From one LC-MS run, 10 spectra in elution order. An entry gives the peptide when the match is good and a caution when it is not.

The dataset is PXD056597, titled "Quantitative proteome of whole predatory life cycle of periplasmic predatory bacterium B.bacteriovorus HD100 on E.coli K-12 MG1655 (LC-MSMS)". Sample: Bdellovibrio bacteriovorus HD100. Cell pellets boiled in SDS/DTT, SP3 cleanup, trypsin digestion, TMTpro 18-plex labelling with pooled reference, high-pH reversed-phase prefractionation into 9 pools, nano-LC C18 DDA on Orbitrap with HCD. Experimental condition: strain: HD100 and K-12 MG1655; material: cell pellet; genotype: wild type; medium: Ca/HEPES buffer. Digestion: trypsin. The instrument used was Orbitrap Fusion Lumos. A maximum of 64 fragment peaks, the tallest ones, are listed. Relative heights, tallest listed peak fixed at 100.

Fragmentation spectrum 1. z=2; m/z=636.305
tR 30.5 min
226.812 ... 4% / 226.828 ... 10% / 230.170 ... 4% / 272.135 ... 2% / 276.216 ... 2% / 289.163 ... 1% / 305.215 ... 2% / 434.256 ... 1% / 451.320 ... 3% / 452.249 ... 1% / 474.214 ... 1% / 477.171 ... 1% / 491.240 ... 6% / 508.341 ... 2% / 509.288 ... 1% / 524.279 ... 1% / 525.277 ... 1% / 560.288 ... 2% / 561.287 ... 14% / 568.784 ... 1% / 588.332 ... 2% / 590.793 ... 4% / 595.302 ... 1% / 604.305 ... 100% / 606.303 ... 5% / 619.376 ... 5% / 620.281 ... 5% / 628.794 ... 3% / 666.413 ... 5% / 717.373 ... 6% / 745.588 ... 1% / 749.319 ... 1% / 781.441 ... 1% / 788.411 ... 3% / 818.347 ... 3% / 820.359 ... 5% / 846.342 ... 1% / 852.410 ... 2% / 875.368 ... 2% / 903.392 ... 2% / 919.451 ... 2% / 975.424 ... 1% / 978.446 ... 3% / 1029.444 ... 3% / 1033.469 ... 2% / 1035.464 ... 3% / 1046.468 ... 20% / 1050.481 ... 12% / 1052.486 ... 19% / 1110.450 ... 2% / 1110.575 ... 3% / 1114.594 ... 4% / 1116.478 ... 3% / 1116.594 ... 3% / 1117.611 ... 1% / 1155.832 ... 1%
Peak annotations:
y2 289.16
y4 491.24
y5 620.28
y6 749.32
y7 820.36
b1 452.25
b5 852.41
y2-NH3 272.14
y4-NH3 474.21
b3-CH4SO 588.33
b4-CH4SO 717.37
b5-CH4SO 788.41
b6-CH4SO 919.45
precursor-CH4SO^2 604.31
whole tag 305.22
Possible sequences: {"[TMTpro]-M[Oxidation]AEEAMNR": 0.90}
Monoisotopic mass: 1270.5970 Da

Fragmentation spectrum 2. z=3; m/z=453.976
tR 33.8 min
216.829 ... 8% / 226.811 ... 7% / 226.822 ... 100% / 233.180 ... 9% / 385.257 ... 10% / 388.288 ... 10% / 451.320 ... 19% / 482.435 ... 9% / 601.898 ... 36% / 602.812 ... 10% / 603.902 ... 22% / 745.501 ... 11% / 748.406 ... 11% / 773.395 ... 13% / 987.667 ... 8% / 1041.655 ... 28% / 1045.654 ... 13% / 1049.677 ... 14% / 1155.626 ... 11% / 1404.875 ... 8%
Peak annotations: none made
Possible sequences: no peptide assigned

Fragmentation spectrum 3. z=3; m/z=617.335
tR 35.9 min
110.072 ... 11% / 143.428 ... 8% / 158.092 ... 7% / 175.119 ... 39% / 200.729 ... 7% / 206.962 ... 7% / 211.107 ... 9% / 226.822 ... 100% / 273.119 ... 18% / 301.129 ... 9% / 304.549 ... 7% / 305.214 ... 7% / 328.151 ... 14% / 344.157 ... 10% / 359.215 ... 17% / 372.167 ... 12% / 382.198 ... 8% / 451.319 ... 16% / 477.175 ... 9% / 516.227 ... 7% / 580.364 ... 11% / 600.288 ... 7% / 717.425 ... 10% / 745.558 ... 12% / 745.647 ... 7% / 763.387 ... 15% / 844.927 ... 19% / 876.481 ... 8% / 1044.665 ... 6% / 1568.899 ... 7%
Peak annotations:
y1 451.32
y2 580.36
y3 717.43
y3^2 359.22
b5 763.39
b6 876.48
int. TGQG 344.16
immonium H 110.07
whole tag 305.21
Possible sequences: {"[TMTpro]-DTGQGLQEHEK[TMTpro]": 0.90}
Monoisotopic mass: 1848.9827 Da

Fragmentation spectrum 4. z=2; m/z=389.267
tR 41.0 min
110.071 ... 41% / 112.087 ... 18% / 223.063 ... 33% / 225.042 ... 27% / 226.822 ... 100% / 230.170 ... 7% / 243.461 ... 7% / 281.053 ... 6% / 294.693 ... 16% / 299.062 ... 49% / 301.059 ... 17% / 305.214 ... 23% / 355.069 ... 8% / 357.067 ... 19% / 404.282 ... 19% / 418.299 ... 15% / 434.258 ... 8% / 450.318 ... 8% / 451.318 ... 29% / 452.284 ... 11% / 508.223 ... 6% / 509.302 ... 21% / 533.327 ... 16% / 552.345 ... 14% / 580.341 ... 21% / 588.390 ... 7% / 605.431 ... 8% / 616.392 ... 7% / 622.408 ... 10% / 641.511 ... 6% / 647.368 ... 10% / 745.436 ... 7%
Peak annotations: none made
Possible sequences: unidentified

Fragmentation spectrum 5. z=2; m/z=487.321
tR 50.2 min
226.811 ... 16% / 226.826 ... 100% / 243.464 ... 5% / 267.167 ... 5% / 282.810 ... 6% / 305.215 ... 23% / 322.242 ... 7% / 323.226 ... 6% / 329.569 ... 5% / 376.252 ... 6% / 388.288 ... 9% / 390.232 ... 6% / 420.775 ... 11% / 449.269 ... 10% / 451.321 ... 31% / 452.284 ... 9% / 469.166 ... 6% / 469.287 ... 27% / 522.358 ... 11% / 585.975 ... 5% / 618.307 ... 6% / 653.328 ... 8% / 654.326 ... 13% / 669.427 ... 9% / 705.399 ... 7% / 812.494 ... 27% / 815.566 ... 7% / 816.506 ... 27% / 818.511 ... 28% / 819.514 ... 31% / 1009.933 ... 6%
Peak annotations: none made
Possible sequences: unassigned

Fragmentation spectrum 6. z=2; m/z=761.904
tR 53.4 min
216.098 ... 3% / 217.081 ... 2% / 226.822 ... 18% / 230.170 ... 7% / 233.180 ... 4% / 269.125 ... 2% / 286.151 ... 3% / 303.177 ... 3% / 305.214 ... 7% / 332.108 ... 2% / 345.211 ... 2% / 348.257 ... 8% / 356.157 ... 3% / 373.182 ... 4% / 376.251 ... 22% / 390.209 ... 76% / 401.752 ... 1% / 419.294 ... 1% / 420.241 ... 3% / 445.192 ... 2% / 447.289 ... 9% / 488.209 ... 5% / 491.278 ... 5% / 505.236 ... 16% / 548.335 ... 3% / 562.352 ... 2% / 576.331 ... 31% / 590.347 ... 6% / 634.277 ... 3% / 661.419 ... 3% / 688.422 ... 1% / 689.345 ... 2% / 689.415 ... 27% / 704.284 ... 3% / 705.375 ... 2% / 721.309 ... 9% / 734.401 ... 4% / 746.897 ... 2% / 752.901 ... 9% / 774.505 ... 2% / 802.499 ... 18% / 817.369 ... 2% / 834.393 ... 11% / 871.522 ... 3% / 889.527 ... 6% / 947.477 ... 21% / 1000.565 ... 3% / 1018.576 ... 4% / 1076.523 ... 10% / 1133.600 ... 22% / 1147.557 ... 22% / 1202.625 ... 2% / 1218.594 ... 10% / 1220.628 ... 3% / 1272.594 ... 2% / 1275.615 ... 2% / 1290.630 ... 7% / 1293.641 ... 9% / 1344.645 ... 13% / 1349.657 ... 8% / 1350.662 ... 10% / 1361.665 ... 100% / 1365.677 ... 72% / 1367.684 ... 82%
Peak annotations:
y2 303.18
y3 390.21
y4 505.24
y5 634.28
y6 721.31
y7 834.39
y8 947.48
y9 1076.52
y10 1147.56
b1 376.25
b2 447.29
b3 576.33
b4 689.42
b5 802.50
b6 889.53
b7 1018.58
b8 1133.60
b9 1220.63
y2-NH3 286.15
y3-NH3 373.18
y4-NH3 488.21
y6-NH3 704.28
y7-NH3 817.37
b6-H2O 871.52
b7-H2O 1000.57
b9-H2O 1202.63
a1 348.26
a2 419.29
a3 548.34
a4 661.42
a5 774.51
precursor-H2O^2 752.90
int. SQ 216.10
int. SE 217.08
int. SED 332.11
int. LSED 445.19
whole tag 305.21
Possible sequences: {"[TMTpro]-AAEILSEDSQR": 0.99}
Monoisotopic mass: 1521.7959 Da

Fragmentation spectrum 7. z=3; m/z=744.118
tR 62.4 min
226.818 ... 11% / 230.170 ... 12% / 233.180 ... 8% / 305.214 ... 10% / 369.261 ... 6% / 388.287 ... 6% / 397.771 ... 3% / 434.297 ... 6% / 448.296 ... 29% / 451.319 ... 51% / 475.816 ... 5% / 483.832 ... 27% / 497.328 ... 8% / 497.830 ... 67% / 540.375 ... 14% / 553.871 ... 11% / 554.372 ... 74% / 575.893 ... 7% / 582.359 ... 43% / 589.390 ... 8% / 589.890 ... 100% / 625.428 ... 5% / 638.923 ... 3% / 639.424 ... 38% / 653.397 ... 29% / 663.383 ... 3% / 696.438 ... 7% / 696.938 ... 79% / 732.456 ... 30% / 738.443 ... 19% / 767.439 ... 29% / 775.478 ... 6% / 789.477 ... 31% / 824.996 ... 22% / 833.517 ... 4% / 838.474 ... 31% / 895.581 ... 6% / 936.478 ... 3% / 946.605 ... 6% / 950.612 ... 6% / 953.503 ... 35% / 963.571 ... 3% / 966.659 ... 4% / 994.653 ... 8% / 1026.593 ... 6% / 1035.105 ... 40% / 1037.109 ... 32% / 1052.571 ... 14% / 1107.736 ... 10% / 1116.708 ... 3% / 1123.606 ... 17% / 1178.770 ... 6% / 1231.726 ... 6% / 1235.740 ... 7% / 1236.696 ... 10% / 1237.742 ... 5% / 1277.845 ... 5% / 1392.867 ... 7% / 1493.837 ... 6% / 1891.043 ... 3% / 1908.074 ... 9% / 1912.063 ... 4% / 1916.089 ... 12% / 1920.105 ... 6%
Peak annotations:
y1 451.32
y2 582.36
y3 653.40
y4 767.44
y5 838.47
y6 953.50
y7 1052.57
y8 1123.61
y9 1236.70
y12 1493.84
b1^2 369.26
b2^2 397.77
b3 895.58
b3^2 448.30
b4 994.65
b4^2 497.83
b5 1107.74
b5^2 554.37
b6 1178.77
b6^2 589.89
b7 1277.85
b7^2 639.42
b8 1392.87
b8^2 696.94
b9^2 732.46
b10^2 789.48
b11^2 825.00
y1-NH3 434.30
y6-NH3 936.48
a4 966.66
precursor-NH3^3 738.44
whole tag 305.21
Possible sequences: {"[TMTpro]-K[TMTpro]GTVIAVDANAMK[TMTpro]": 0.99}
Monoisotopic mass: 2229.3337 Da

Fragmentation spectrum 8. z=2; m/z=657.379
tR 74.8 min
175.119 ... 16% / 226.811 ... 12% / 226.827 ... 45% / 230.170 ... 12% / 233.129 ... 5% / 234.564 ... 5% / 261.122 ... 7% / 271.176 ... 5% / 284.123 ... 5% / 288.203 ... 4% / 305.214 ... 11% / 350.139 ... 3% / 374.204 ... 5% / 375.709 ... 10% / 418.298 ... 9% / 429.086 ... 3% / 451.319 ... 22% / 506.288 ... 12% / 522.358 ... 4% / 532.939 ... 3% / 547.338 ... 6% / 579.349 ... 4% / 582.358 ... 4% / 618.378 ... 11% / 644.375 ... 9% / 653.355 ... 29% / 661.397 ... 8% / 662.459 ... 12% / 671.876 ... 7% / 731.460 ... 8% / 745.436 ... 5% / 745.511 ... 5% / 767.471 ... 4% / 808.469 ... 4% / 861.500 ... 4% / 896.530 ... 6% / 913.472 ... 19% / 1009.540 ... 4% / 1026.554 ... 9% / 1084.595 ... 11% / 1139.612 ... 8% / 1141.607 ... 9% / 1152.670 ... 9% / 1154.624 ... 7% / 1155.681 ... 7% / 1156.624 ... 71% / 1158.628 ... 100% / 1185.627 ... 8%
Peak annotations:
y1 175.12
y2 288.20
y5 661.40
y6 808.47
b2 506.29
b3 653.36
b5 913.47
b6 1026.55
y2-NH3 271.18
y5-NH3 644.38
int. PYL 374.20
whole tag 305.21
Possible sequences: {"[TMTpro]-SNFPYLLR": 0.75}

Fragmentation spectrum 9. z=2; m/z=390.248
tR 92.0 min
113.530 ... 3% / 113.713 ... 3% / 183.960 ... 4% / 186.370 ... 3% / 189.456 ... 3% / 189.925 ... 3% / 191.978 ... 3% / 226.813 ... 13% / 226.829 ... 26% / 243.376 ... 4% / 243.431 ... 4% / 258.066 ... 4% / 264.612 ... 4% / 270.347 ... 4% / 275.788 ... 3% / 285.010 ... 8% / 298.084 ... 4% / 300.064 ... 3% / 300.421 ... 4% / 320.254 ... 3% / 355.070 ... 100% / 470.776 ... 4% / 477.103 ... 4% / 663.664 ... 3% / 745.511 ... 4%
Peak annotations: none made
Possible sequences: not identified

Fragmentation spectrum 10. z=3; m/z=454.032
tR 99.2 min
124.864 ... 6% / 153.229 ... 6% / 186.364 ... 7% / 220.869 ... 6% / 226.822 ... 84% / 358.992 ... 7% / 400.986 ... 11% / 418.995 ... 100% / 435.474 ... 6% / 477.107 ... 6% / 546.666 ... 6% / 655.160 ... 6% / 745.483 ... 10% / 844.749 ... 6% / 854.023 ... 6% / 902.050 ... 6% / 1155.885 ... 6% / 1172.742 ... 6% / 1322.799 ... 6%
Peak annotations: none made
Possible sequences: unassigned